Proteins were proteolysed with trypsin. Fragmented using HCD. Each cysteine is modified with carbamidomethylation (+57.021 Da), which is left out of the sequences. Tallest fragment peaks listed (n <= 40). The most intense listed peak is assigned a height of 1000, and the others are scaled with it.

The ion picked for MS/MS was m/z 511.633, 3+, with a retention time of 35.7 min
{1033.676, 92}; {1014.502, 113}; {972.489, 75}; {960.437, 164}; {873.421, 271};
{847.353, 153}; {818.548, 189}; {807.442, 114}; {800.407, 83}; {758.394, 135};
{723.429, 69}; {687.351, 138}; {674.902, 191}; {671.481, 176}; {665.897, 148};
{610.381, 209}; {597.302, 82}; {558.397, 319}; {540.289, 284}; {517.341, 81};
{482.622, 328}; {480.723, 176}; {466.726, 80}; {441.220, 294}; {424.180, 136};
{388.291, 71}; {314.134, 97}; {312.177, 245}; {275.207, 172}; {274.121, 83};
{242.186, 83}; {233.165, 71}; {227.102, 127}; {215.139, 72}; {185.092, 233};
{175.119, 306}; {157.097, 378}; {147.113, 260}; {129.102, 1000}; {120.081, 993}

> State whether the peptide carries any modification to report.
None.

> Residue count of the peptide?
13 amino acid residues.

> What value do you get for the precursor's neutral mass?
That works out to 1531.877 Da: (m/z − 1.00728) × 3.

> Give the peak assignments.
| m/z | ion |
|---|---|
| 147.113 | y_1 +K |
| 275.207 | y_2 +K |
| 388.291 | y_3 +I |
| 558.397 | y_5 +GL |
| 671.481 | y_6 +L |
| 818.548 | y_7 +F |
| 1033.676 | y_9 +SK |
| 517.341 | y_9^2 |
| 610.381 | y_10^2 +W |
| 674.902 | y_11^2 +E |
| 723.429 | y_12^2 +P |
| 482.622 | y_12^3 |
| 185.092 | b_2 +SP |
| 314.134 | b_3 +E |
| 129.102 | y_1-18 |
| 665.897 | y_11-18^2 |
| 1014.502 | b_9-18 |
| 157.097 | a_2 |
| 227.102 | internal PE |
| 242.186 | internal IK |
| 120.081 | Imm-F |

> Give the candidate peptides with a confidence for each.
* SPEWSKFLGLIKK [0.99]